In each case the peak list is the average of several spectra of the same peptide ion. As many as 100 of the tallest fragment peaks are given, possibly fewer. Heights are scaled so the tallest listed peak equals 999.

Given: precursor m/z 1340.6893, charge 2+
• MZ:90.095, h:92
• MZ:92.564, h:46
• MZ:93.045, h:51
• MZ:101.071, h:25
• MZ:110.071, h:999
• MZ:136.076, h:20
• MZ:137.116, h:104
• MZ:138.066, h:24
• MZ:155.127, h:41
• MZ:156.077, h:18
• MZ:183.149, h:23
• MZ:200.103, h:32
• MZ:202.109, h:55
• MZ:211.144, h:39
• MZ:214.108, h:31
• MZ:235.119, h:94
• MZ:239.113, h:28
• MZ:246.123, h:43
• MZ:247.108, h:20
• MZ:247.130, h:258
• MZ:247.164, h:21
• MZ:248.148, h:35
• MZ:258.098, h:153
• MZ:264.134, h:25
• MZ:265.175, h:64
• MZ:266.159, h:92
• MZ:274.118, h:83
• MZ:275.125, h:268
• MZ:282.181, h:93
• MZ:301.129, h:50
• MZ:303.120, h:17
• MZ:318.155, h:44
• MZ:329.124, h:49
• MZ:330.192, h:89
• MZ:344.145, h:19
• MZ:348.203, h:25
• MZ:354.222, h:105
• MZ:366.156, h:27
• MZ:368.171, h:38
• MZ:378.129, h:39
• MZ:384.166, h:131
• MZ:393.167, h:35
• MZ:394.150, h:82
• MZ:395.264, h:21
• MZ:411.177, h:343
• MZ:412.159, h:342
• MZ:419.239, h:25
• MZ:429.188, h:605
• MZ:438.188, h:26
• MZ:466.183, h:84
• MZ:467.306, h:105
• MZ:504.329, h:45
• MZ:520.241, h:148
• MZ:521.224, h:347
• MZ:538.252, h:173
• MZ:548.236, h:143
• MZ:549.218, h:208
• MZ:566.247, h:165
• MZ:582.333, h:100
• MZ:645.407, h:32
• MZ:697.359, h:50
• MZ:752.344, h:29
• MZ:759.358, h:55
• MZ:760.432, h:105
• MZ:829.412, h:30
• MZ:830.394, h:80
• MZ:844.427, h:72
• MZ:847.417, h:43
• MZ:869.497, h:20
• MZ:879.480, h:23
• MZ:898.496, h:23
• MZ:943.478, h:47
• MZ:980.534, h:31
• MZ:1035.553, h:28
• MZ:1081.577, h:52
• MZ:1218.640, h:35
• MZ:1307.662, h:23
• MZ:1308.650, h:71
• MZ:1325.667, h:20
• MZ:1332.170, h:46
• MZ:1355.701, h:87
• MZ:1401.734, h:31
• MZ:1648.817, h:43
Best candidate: QYHHPLAIHLDHHTK(+8.01)FDDIAQK(+8.01)
Estimated probability: 0.99
Molecular formula: C109[13C]12H178N32[15N]4O33; Intensity explained: 73%; Cleavages seen: 13 of 21; Protein match: D-tagatose-1,6-bisphosphate aldolase subunit GatY (gatY, P0C8J6); Residues whose order the peaks leave open: Q1-H3, P5-A7, I8-D11, A20-Q21
Peaks accounted for:
155.127,y1
354.222,y3
467.306,y4
582.333,y5
697.359,y6
844.427,y7
980.534,y8
1081.577,y9
1218.640,y10
1355.701,y11
429.188,b3
566.247,b4
847.417,b7
1325.667,b11
137.116,y1-H2O
265.175,y2-H2O
266.159,y2-NH3
274.118,b2-H2O
411.177,b3-H2O
412.159,b3-NH3
548.236,b4-H2O
549.218,b4-NH3
759.358,b6-NH3
829.412,b7-H2O
830.394,b7-NH3
943.478,b8-NH3
1307.662,b11-H2O
1308.650,b11-NH3
101.071,a1
264.134,a2
538.252,a4
1332.170,precursor-NH3²⁺
183.149,PL-CO internal
200.103,AQ internal
211.144,PL internal
235.119,HP internal
239.113,HT internal
247.130,HH-CO internal
275.125,HH internal
282.181,PLA internal
301.129,YH internal
344.145,DDI internal
348.203,HPL internal
378.129,FDD internal
395.264,PLAI internal
419.239,HPLA internal
438.188,YHH internal
645.407,PLAIHL internal
110.071,Imm-H
136.076,Imm-Y

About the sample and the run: The sample was obtained from Escherichia coli. Fragmentation mode: HCD.